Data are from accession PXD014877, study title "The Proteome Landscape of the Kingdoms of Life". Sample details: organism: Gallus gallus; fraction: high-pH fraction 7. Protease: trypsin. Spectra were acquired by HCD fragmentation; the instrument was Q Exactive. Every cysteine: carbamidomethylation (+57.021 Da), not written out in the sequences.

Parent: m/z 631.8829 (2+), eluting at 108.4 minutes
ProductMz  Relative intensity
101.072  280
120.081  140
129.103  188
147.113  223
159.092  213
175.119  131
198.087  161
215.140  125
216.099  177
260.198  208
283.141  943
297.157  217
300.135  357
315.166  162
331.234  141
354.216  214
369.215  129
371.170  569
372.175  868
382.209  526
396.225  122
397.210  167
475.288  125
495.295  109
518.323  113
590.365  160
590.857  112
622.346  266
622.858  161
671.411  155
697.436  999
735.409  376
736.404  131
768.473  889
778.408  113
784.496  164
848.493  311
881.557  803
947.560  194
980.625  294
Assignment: PGQVIAPGGVLVR (prob. 90%)
Formula: C57H99N17O15
Matched intensity: 44%
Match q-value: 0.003
Precursor neutral mass: 1261.751 Da
Assignments:
  101.072 imm(Q)
  175.119 y1+
  283.141 b3+
  354.216 a4+
  382.209 b4+
  495.295 b5+
  697.436 y7+
  768.473 y8+
  881.557 y9+
  980.625 y10+